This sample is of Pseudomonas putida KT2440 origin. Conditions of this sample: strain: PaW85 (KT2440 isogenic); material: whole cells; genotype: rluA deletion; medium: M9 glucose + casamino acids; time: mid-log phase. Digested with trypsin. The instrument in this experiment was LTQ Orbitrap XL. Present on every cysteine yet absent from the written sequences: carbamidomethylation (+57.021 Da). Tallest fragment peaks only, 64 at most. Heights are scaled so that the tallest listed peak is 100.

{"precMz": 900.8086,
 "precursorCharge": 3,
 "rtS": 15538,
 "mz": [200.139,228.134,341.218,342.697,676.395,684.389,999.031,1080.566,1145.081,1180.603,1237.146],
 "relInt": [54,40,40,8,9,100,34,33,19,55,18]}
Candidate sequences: {"NLLAEYGCSLLDVINILDPQAGRR": 0.90}
Modified residues: only the fixed ones | Chemical formula: C117H194N34O37S | Precursor mass error: -0.9 ppm | Explained intensity: 100% | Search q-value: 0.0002 | Protein match: Transcriptional regulator MvaT, P16 subunit (PP_3693, Q88GM8) | Position in protein: 42-65 | Residues whose order the peaks leave open: N1-L2, G7-D12, V13-D18, P19-R24
Identified fragments: 200.139 a2, 228.134 b2, 341.218 b3, 342.697 y6^2+, 676.395 y12^2+, 684.389 y6, 999.031 y18^2+, 1080.566 y19^2+, 1145.081 y20^2+, 1180.603 y21^2+, 1237.146 y22^2+